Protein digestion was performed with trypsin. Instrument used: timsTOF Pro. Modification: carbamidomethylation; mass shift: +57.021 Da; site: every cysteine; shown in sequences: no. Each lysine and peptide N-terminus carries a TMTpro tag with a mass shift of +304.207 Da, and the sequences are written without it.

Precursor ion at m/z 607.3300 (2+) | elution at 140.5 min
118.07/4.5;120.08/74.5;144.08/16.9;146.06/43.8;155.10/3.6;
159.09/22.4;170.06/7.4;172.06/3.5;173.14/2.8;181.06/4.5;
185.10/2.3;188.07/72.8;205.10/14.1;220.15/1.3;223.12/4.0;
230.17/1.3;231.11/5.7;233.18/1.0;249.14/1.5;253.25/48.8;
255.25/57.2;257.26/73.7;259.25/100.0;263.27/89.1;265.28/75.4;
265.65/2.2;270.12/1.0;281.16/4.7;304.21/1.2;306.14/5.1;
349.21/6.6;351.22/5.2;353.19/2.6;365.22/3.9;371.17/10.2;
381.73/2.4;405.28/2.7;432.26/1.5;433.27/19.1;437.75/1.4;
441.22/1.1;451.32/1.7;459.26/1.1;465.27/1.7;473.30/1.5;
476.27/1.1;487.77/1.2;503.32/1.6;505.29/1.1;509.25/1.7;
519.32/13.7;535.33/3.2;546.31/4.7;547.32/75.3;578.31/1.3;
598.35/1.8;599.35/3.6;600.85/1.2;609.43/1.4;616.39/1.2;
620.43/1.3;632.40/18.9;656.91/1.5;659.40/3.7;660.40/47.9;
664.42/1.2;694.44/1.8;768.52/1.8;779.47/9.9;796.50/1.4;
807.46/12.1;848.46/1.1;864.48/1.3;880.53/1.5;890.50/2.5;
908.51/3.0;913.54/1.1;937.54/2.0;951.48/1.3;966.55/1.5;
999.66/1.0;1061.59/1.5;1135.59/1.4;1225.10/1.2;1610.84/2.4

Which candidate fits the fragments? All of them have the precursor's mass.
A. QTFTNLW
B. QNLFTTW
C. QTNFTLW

Choice B, QNLFTTW.

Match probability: 0.95
Annotation: {"547.32": "b2", "120.08": "F immonium", "660.40": "b3", "159.09": "W immonium", "433.27": "b1", "632.40": "a3", "205.10": "y1", "519.32": "a2", "807.46": "b4", "779.47": "a4", "306.14": "y2", "908.51": "b5", "405.28": "a1", "890.50": "b5-H2O"}